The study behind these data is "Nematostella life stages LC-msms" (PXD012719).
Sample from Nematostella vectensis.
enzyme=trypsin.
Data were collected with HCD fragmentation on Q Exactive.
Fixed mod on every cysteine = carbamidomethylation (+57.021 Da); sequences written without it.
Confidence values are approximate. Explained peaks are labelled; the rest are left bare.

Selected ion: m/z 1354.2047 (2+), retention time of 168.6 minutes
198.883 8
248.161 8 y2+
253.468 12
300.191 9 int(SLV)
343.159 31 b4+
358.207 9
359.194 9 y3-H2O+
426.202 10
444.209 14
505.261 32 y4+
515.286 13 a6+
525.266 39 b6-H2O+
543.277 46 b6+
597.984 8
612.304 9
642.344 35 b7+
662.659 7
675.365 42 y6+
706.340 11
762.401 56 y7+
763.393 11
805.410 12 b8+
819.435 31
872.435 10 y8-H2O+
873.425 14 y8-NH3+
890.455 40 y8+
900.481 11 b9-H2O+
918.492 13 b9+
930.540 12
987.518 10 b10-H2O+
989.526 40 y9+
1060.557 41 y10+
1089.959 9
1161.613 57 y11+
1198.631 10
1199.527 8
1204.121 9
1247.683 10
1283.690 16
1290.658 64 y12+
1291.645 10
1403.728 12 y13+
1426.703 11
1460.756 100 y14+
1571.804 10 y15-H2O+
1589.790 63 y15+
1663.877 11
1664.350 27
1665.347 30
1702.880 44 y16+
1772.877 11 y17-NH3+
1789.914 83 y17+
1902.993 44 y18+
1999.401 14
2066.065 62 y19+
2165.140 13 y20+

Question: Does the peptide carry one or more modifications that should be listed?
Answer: No modification to report.

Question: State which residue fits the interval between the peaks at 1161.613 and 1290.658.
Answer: Gap 129.045: glutamate (E), residue mass 129.043.

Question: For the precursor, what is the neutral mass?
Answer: The expression (m/z − 1.00728) × 2 evaluates to 2706.395 Da.

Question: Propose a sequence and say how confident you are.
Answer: VGADSLVYLSLEGLETAVQSGIQETK
Match confidence: very high

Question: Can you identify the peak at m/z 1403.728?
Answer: m/z 1403.728, ion y13+, the last 13 residues (LETAVQSGIQETK), charge 1+.

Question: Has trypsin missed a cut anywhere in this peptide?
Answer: No site was missed.

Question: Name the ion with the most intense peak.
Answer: It is y14+ at m/z 1460.756: the last 14 residues (GLETAVQSGIQETK), charge 1+.